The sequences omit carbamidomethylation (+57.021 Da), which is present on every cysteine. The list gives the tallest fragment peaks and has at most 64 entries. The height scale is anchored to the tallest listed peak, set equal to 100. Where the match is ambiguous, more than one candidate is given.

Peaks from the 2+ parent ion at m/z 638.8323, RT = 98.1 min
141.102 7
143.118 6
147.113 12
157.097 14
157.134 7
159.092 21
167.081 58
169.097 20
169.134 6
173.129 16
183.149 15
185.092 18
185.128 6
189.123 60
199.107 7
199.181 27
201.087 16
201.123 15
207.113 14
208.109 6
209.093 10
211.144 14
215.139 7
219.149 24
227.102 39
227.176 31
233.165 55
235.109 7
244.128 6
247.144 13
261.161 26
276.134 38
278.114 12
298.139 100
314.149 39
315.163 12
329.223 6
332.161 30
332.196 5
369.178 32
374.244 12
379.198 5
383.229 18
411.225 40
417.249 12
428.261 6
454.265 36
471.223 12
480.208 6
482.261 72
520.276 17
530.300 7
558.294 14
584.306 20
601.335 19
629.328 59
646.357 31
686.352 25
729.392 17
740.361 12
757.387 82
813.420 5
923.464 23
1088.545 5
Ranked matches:
  APEALFQPSFLG [0.99]
Modified residues: none; Calculated monoisotopic mass: 1275.6499 Da; Precursor error: +0.1 ppm; Share of listed intensity explained: 51%; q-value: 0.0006; Termini: one end was not made by the enzyme
Peaks accounted for:
* 189.123 = y2+ +LG
* 520.276 = y5+ +PSF
* 169.097 = b2+ +AP
* 298.139 = b3+ +E
* 369.178 = b4+ +A
* 482.261 = b5+ +L
* 629.328 = b6+ +F
* 757.387 = b7+ +Q
* 1088.545 = b10+ +PSF
* 740.361 = b7-NH3+
* 923.464 = b9-H2O+
* 141.102 = a2+
* 454.265 = a5+
* 601.335 = a6+
* 729.392 = a7+
* 314.149 = int PSF-H2O
* 332.161 = int PSF
* 332.196 = int ALF
* 411.225 = int PEAL
* 558.294 = int PEALF
* 686.352 = int PEALFQ

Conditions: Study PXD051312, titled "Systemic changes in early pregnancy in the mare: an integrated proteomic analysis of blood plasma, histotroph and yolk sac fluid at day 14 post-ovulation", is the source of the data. The sample was prepared from Equus caballus. The proteins underwent trypsin digestion. Tandem mass spectra were obtained by HCD.